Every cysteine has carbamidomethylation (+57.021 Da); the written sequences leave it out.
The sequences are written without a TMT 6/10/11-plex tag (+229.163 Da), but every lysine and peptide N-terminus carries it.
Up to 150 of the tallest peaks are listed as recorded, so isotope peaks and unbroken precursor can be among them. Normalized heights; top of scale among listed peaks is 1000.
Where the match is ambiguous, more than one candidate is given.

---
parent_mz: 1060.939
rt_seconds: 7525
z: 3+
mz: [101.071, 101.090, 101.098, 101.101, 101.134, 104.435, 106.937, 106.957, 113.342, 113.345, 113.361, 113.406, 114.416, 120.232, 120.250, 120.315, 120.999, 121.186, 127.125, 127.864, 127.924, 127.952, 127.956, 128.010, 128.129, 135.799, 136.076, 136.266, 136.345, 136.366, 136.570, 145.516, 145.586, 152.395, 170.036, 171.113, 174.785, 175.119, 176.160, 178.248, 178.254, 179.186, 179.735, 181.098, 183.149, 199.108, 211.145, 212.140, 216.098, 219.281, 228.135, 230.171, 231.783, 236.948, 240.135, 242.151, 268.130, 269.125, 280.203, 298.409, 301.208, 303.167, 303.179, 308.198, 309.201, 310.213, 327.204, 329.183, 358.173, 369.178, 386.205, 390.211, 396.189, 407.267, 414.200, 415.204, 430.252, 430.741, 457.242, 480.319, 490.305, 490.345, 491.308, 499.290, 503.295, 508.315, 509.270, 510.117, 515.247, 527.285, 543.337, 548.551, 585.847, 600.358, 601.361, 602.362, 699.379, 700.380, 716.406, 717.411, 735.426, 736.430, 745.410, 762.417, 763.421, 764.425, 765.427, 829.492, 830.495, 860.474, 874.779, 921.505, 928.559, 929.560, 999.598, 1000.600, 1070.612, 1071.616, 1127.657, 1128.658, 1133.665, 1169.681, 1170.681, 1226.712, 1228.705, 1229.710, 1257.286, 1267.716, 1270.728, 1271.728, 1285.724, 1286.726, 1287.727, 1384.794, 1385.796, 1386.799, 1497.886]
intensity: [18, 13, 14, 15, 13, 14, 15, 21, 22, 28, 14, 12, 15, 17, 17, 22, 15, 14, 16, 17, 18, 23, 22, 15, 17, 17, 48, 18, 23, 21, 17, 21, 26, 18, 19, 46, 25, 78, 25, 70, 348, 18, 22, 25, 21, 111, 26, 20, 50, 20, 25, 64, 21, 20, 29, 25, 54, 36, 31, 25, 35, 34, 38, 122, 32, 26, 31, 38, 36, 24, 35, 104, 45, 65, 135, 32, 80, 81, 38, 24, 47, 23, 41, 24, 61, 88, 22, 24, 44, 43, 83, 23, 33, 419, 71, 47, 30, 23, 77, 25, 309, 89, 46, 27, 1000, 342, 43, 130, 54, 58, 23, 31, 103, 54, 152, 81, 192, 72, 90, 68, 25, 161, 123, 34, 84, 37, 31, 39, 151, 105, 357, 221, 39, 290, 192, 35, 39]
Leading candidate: AELGYPPLVTPTSQIVGTQAVLNVLSGAR (confidence 0.99)
Modifications: only the fixed ones
Elemental formula: C140[13C]4H239N36[15N]O43
Calculated monoisotopic mass: 3179.7757 Da
Intensity explained: 78%
Cleavages seen: 22 of 28
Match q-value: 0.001
Source protein: Acetyl-CoA carboxylase, biotin carboxyl carrier protein (Dhaf_3508, B8FQ65)
Fragment ions: 101.071 (Q immonium), 127.125 (reporter ion), 128.129 (reporter ion), 136.076 (Y immonium), 171.113 (LG internal), 175.119 (y(1)), 181.098 (TP-H2O internal), 183.149 (PL-CO internal), 199.108 (TP internal), 211.145 (PL internal), 216.098 (SQ internal), 228.135 (LN internal), 230.171 (whole tag), 242.151 (QI internal), 301.208 (b(1)), 303.179 (y(3)), 308.198 (PPL internal), 309.201 (PPL internal isotope), 310.213 (PLV internal), 327.204 (VLN internal), 329.183 (SQI internal), 358.173 (GTQA internal), 386.205 (VGTQ internal), 390.211 (y(4)), 407.267 (PPLV internal), 414.200 (PTSQ internal), 415.204 (PTSQ internal isotope), 430.252 (b(2)), 503.295 (y(5)), 508.315 (PPLVT internal), 527.285 (PTSQI internal), 543.337 (b(3)), 600.358 (b(4)), 601.361 (b(4) isotope), 602.362 (b(4) 2nd isotope), 699.379 (y(7)-NH3), 700.380 (y(7)-NH3 isotope), 716.406 (y(7)), 717.411 (y(7) isotope), 735.426 (a(5)), 736.430 (a(5) isotope), 745.410 (b(5)-H2O), 763.421 (b(5)), 764.425 (b(5) isotope), 765.427 (b(5) 2nd isotope), 829.492 (y(8)), 830.495 (y(8) isotope), 860.474 (b(6)), 928.559 (y(9)), 929.560 (y(9) isotope), 999.598 (y(10)), 1000.600 (y(10) isotope), 1070.612 (b(8)), 1071.616 (b(8) isotope), 1127.657 (y(11)), 1128.658 (y(11) isotope), 1169.681 (b(9)), 1170.681 (b(9) isotope), 1228.705 (y(12)), 1229.710 (y(12) isotope), 1267.716 (y(13)-H2O), 1270.728 (b(10)), 1271.728 (b(10) isotope), 1285.724 (y(13)), 1286.726 (y(13) isotope), 1287.727 (y(13) 2nd isotope), 1384.794 (y(14)), 1385.796 (y(14) isotope), 1386.799 (y(14) 2nd isotope), 1497.886 (y(15))

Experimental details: Species: Desulfitobacterium hafniense DCB-2. Digest: trypsin. MS/MS on Orbitrap Fusion Lumos, fragmentation by HCD.